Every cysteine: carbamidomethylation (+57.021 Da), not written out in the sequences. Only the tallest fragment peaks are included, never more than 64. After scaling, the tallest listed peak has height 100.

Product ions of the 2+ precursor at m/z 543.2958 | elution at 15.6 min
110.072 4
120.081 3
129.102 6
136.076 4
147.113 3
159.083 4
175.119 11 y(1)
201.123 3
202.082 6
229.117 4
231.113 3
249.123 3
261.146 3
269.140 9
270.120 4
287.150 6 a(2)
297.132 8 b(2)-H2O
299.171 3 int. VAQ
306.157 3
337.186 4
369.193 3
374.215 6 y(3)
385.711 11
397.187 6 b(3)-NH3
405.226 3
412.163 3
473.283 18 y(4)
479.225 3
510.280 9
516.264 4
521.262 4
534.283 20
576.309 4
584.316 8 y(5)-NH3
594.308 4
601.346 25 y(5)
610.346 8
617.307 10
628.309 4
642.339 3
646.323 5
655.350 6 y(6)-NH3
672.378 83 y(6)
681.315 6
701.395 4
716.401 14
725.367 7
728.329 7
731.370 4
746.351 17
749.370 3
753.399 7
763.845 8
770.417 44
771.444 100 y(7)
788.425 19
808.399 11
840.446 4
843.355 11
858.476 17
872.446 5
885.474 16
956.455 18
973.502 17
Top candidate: QWVAQVAQR (confidence 0.99)
Molecular formula: C48H76N16O13
Mass error: -0.7 ppm
Bond coverage: 6 of 8
Neutral mass: 1084.577 Da
Order not shown by the fragments: Q1-W2, A7-Q8

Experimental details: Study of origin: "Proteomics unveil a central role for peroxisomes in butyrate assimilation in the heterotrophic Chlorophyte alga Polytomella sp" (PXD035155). The sample was sourced from Polytomella sp. SAG 198.80. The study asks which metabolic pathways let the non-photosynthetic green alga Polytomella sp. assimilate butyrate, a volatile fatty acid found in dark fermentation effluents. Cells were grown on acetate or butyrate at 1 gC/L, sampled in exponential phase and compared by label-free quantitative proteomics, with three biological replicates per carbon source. Sample details: strain: SAG 198.80; material: cells; medium: HBP medium with butyrate (1 gC/L); time: exponential growth phase. Digest: trypsin. Spectra were acquired on Q Exactive HF.